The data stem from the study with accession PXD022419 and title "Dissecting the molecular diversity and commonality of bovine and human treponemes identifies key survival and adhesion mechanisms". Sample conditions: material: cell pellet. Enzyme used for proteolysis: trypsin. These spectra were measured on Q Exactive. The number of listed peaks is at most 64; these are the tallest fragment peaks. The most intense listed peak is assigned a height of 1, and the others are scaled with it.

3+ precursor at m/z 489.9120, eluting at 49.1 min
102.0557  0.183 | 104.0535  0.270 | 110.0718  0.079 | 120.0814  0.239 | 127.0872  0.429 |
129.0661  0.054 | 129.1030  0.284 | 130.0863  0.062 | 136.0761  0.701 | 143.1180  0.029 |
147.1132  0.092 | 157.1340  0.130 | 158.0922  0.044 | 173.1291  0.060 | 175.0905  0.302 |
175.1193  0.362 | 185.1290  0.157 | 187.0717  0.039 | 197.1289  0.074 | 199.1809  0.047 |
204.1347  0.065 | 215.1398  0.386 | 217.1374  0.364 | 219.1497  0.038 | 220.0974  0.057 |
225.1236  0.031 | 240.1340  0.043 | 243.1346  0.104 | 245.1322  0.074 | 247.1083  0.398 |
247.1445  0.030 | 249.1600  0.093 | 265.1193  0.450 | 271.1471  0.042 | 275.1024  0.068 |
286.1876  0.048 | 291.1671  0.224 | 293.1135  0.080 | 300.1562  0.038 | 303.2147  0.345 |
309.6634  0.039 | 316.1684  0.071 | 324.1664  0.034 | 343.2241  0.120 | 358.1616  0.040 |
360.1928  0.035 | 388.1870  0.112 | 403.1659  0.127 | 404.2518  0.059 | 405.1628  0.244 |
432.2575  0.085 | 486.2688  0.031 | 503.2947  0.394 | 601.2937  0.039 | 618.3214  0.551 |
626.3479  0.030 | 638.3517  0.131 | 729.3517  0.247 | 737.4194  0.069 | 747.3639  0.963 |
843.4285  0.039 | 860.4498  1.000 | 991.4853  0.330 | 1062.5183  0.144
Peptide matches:
1. EYLAMLEDAEKR (high)
Modified residues: none; Theoretical neutral mass: 1466.7075 Da; Precursor mass error: +4.5 ppm; Intensity explained: 69%; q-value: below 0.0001; Source protein: Threonine--tRNA ligase (thrS, A0A0B7GZ01); Position in protein: 171-182; Neutral mass: 1466.714 Da
Peak annotations:
m/z 175.1193: y1
m/z 303.2147: y2
m/z 432.2575: y3
m/z 503.2947: y4
m/z 618.3214: y5
m/z 309.6634: y5^2+
m/z 747.3639: y6
m/z 860.4498: y7
m/z 991.4853: y8
m/z 1062.5183: y9
m/z 293.1135: b2
m/z 158.0922: y1-17
m/z 286.1876: y2-17
m/z 486.2688: y4-17
m/z 601.2937: y5-17
m/z 729.3517: y6-18
m/z 843.4285: y7-17
m/z 275.1024: b2-18
m/z 388.1870: b3-18
m/z 102.0557: a1
m/z 265.1193: a2
m/z 157.1340: internal-LA-28
m/z 185.1290: internal-LA
m/z 187.0717: internal-DA
m/z 215.1398: internal-LE-28
m/z 217.1374: internal-ML-28
m/z 225.1236: internal-LE-18
m/z 243.1346: internal-LE
m/z 245.1322: internal-ML
m/z 316.1684: internal-LAM
m/z 358.1616: internal-LED
m/z 104.0535: immonium M
m/z 136.0761: immonium Y